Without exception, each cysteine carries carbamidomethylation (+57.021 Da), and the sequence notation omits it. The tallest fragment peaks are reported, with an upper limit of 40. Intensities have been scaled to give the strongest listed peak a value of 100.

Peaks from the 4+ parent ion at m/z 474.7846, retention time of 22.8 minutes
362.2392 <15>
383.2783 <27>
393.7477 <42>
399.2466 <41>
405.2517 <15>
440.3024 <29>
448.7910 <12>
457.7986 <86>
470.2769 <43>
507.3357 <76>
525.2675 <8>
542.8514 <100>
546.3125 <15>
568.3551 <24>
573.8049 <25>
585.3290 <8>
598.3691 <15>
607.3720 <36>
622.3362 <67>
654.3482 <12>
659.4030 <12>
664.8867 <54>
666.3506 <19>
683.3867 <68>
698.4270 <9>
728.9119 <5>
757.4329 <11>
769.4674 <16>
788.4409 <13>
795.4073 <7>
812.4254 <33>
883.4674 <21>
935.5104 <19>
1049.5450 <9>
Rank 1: RIIGQDEAVKAISRAIR
Match probability: 0.99
Competing matches: none close
Precursor mass error: +1.5 ppm
Bonds covered: 8 of 16
Protein match: Chaperone protein ClpC1, chloroplastic (CLPC1, Q9FI56)
Protein positions: 609-625
Species: Arabidopsis thaliana
What each peak is:
y10^3+	362.2392
b3	383.2783
y7^2+	393.7477
y11^3+	405.2517
b4	440.3024
y8-H2O^2+	448.7910
y8^2+	457.7986
precursor-H2O^4+	470.2769
y9^2+	507.3357
y10^2+	542.8514
b5	568.3551
y11-H2O^2+	598.3691
y11^2+	607.3720
y12^2+	664.8867
b6-NH3	666.3506
b6	683.3867
y6-NH3	698.4270
y13^2+	728.9119
y14^2+	757.4329
y7-NH3	769.4674
b7-NH3	795.4073
b7	812.4254
b8	883.4674

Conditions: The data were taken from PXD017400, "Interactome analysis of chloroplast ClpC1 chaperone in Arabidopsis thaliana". The sample is from Arabidopsis thaliana. The sample: material: rosette leaf, StrepTactin affinity eluate. Protease used: trypsin. Instrument: Q Exactive.